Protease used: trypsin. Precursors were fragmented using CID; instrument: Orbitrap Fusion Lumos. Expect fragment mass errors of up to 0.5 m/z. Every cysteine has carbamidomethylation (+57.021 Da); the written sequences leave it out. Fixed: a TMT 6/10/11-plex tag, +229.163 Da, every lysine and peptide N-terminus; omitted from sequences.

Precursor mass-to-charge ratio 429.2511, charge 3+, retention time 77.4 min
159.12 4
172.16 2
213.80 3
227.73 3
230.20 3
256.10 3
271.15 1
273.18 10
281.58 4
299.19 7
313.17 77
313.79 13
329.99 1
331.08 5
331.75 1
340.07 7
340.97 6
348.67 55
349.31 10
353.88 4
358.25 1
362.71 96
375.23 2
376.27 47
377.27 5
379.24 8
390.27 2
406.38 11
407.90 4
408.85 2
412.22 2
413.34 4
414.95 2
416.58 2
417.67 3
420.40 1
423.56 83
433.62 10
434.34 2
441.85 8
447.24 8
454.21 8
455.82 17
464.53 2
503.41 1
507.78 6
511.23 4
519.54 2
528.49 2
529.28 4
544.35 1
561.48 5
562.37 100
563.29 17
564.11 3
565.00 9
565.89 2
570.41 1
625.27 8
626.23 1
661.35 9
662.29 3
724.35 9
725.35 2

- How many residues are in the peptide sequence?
  Residues: 7.

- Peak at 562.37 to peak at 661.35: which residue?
  The separation is 98.98, consistent with valine (V) at residue mass 99.07.

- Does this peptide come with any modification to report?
  No.

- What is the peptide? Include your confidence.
    SHGNVWK (good)

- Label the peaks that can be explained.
  376.27  y1
562.37  y2
661.35  y3
454.21  b2
511.23  b3
256.10  b3 2+
625.27  b4
313.17  b4 2+
724.35  b5
362.71  b5 2+
455.82  b6 2+
423.56  precursor-H2O 3+
159.12  imm(W)
377.27  y1 M+1
563.29  y2 M+1
626.23  b4 M+1
662.29  y3 M+1
725.35  b5 M+1

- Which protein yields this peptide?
  Cytochrome P450 2C13, male-specific (Cyp2c13, P20814), residues 115 to 121.

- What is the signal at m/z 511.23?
  At m/z 511.23: b3, corresponding to the first 3 residues (SHG), charge 1+.

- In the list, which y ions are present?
  y1, y2 and y3.